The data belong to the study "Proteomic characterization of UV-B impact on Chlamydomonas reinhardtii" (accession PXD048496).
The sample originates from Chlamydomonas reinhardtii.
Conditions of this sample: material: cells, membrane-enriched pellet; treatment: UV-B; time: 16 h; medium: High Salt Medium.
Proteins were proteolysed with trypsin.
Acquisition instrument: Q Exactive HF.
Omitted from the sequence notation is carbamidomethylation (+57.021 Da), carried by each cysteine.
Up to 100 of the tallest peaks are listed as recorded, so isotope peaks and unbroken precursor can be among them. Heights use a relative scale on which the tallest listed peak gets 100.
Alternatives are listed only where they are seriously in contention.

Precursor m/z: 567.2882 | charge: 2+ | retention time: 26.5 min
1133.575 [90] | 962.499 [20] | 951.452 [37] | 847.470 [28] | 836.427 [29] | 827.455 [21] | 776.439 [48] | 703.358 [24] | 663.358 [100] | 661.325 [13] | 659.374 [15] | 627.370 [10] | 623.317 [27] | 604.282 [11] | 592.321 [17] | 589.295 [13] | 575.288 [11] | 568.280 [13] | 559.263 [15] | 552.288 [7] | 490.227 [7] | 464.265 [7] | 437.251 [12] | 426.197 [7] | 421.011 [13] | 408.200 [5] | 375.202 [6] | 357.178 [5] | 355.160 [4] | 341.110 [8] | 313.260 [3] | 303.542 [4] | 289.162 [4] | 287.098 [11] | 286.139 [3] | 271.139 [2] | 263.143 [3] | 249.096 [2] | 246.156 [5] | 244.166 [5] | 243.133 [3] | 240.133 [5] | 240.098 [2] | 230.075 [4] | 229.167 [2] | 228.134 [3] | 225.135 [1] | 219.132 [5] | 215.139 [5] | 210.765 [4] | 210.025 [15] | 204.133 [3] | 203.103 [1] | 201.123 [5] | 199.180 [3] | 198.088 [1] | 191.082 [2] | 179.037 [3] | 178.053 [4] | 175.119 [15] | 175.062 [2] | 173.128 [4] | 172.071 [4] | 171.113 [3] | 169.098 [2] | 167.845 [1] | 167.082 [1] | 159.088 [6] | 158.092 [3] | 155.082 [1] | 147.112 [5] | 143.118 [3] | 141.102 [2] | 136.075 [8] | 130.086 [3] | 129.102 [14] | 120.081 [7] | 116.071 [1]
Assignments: 175.12 (y1 +R), 246.16 (y2 +A), 464.27 (y4 +AF), 592.32 (y5 +Q), 663.36 (y6 +A), 776.44 (y7 +I), 847.47 (y8 +A), 962.50 (y9 +D), 172.07 (b2 +GN), 287.10 (b3 +D), 158.09 (y1-NH3), 575.29 (y5-NH3), 341.11 (b4-NH3), 1133.58 (precursor), 271.14 (internal-AQA), 120.08 (imm F)
Sequence: GNDAIAQAFAR
Conf.: 0.99
Modifications: none | Chemical formula: C48H76N16O16 | Theoretical neutral mass: 1132.5625 Da | Bond coverage: 8 of 10 | Protein: Uncharacterized protein (CHLRE_02g106300v5, A0A2K3E2N9) | Residues: 22-32 | Taxon: Chlamydomonas reinhardtii | Residues the ladder does not order: G1-N2, A8-F9